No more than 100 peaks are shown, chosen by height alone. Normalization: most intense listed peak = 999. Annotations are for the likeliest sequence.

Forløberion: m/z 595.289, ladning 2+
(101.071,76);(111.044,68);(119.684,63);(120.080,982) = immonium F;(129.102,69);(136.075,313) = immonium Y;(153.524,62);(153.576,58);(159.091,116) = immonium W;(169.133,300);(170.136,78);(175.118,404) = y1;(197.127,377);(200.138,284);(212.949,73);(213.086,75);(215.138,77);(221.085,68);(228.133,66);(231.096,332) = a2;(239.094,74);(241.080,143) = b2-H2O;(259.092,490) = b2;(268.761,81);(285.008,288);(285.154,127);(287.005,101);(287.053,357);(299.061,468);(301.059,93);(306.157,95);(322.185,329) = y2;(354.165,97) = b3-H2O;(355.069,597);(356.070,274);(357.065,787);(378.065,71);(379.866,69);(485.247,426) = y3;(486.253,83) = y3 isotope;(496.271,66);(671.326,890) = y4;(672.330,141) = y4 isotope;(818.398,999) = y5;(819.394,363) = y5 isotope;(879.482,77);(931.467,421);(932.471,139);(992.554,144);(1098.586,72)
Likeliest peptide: EEIFWYFR, probability 99%
PTMs: none | Elemental formula: C60H76N12O14 | Calculated monoisotopic mass: 1188.5604 Da | Bond coverage: 6 of 7 | Protein: Nck-associated protein 1 homolog (napA, Q869Q3) | Order not shown by the fragments: none

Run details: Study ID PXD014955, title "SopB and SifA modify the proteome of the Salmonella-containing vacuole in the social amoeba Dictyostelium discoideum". The study covers Dictyostelium discoideum and Salmonella enterica subsp. enterica serovar Typhimurium str. 14028S. Recorded for this sample: fraction: gel slice 2. The proteins were cleaved with trypsin. Mass spectrometer Q Exactive, fragmentation HCD.